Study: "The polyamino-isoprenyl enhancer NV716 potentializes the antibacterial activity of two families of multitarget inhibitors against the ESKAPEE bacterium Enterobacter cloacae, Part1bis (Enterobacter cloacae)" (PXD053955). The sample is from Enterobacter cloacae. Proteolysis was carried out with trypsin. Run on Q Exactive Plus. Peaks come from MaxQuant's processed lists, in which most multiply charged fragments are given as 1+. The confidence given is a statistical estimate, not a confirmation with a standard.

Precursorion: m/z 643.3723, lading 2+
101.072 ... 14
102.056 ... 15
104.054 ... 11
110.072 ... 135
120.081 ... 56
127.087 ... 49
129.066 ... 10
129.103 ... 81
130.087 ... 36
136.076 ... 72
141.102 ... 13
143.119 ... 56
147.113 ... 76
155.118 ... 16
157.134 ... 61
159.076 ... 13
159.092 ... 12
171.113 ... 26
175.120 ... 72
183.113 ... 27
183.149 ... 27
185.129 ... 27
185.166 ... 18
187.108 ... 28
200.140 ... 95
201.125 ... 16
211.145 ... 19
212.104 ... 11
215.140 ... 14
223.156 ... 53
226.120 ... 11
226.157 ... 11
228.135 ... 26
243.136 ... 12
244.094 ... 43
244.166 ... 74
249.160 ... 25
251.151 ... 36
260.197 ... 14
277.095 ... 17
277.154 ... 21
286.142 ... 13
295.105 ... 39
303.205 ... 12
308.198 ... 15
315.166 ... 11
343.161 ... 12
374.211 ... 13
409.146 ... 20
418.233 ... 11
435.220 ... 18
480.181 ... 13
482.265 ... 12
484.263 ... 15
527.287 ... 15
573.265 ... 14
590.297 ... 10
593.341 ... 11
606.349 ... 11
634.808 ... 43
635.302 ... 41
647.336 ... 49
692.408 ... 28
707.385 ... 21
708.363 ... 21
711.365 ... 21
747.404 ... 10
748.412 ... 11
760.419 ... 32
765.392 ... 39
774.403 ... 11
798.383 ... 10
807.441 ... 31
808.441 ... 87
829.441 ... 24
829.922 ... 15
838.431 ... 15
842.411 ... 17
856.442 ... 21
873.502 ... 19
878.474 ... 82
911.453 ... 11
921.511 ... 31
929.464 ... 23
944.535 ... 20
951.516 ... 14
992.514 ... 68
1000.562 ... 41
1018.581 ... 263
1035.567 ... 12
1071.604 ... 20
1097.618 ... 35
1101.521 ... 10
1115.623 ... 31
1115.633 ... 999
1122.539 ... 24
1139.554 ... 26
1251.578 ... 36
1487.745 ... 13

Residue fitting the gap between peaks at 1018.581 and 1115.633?
The gap equals 97.052 and corresponds to proline (P), which has a residue mass of 97.053.

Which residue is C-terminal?
Lysine (K).

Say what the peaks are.
147.11: y1 +K | 260.20: y2 +L | 606.35: y6 | 808.44: y8 +TT | 1018.58: y10 +PL | 1115.63: y11 +P | 171.11: b2 +GL | 129.10: y1-H2O | 130.09: y1-NH3 | 1000.56: y10-H2O | 1097.62: y11-H2O | 143.12: a2 | 159.08: internal GT | 183.15: internal LP-CO | 211.15: internal LP | 215.14: internal LT | 308.20: internal LPP

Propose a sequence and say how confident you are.
GLPPLTTSGTTLK
Est. probability: 0.99